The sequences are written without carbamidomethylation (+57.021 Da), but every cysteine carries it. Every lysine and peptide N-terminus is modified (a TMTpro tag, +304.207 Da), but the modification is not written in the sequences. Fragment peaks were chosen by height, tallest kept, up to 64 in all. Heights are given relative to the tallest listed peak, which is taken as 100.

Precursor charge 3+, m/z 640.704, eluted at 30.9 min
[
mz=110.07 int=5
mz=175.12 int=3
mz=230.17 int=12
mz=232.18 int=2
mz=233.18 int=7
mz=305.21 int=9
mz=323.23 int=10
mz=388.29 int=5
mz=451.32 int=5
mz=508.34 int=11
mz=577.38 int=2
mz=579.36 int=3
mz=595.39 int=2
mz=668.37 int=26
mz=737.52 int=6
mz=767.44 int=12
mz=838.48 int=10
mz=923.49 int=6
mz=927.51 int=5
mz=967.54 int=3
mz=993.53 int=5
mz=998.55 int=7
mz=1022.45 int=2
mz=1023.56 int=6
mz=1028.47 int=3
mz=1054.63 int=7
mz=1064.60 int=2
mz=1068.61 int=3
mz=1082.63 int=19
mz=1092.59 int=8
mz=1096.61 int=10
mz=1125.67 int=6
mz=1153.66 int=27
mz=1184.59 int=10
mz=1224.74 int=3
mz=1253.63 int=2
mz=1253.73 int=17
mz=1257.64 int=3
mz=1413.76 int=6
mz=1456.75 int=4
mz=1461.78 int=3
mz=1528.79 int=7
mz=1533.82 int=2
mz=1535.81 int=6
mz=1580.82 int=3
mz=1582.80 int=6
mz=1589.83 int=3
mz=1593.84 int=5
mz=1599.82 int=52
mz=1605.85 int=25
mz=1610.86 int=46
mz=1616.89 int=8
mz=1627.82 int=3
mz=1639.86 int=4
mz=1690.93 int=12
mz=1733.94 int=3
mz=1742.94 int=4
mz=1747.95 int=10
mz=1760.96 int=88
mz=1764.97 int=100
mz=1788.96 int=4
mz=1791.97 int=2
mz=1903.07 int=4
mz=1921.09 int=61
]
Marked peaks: [(451.32, "y1"), (508.34, "y2"), (668.37, "y3"), (767.44, "y4"), (838.48, "y5"), (1023.56, "y7"), (737.52, "b1"), (1082.63, "b4"), (1153.66, "b5"), (1054.63, "a4"), (1125.67, "a5"), (305.21, "intact tag")]
Potential peptides:
* KCGQAVCGK | confident, 99%
Formula: C63[13C]21H145N17[15N]6O22S2
Calculated mass: 1919.0903 Da
Bond coverage: 7 of 8
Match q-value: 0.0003
Protein match: WD repeat and FYVE domain-containing protein 1 (Wdfy1, A0A0G2K3L8)
Residues: 316-324
Protein's organism: Rattus norvegicus
Precursor neutral mass: 1919.090 Da
Residues the ladder does not order: G3-Q4

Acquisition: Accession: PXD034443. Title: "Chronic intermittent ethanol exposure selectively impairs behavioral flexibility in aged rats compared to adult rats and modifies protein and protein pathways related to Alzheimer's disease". The sample is from Rattus norvegicus. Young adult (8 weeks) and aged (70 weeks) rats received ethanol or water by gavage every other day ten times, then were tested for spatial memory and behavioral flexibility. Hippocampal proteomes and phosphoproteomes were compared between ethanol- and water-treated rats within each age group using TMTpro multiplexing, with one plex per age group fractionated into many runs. Recorded for this sample: material: hippocampus; time: young adult (8 weeks old at start); tmt mix: ethanol gavage and water gavage rats; fraction: 15. The protease used was trypsin. Mass spectrometer used: Q Exactive HF.